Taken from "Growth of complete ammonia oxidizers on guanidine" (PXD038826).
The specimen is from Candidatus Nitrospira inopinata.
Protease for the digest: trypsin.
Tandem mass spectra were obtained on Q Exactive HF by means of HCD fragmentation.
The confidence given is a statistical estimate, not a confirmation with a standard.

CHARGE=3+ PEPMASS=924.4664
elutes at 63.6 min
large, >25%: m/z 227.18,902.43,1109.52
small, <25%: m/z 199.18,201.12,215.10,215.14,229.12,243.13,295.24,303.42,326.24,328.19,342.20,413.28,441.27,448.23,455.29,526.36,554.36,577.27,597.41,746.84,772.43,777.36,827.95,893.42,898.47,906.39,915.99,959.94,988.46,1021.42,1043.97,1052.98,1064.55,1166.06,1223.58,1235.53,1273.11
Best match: LLVDILEGDPTLSIRDDEAEESWR, almost certain, 99%
Calculated mass: 2770.3661 Da | Precursor error: +4.1 ppm | Explained intensity: 90%
Peak identities:
199.18 a2
201.12 internal LS
215.10 internal VD
215.14 internal TL
227.18 b2
229.12 internal DI
243.13 internal LE
326.24 b3
328.19 internal LVD
342.20 internal DIL
413.28 a4
441.27 b4
448.23 y3
526.36 a5
554.36 b5
577.27 y4
746.84 y12++
777.36 y6
893.42 y15-H2O++
902.43 y15++
906.39 y7
959.94 y16++
988.46 y17++
1021.42 y8
1043.97 y18-H2O++
1052.98 y18++
1109.52 y19++
1166.06 y20++
1223.58 y21++
1273.11 y22++